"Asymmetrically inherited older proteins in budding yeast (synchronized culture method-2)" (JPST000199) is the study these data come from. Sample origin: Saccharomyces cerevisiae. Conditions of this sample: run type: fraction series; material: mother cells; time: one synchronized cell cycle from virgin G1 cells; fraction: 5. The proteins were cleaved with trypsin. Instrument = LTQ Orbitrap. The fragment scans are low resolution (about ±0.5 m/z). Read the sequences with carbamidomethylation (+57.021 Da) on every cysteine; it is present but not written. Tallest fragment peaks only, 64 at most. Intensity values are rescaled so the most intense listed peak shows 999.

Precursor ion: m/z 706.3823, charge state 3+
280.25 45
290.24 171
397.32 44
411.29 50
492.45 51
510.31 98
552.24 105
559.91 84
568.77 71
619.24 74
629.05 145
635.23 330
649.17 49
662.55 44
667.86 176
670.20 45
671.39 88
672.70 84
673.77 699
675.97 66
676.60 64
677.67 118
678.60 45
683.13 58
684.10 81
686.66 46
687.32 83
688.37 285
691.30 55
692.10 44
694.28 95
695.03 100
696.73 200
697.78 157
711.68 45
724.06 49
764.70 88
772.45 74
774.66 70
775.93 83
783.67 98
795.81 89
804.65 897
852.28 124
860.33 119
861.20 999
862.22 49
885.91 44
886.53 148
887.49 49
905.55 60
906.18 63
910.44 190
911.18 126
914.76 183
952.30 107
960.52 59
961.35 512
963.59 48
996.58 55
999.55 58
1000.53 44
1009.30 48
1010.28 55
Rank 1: VPTVIGEAITHINTLFDDR(+6.02), 99%
Matched intensity: 52% | Bond coverage: 12 of 18 | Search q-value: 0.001 | Protein: Trehalose synthase complex regulatory subunit TPS3 (TPS3, P38426) | Residues: 907-925 | Organism: Saccharomyces cerevisiae | Order not shown by the fragments: V1-P2, I9-H11, L15-F16, D17-R19
Matched peaks: y3 411.29, y5 671.39, y6 772.45, y7 886.53, y8 999.55, y11^2 675.97, y12^2 711.68, y13^2 775.93, y14^2 804.65, y15^2 861.20, y16^2 910.44, y17^2 961.35, b4 397.32, b5 510.31, b14^2 724.06, y17-H2O^2 952.30, b5-H2O 492.45, b10-H2O 963.59, b11^2 or y9-H2O^2 559.91, b13^2 or y18^3 673.77, y7 M+1 887.49, y8 M+1 1000.53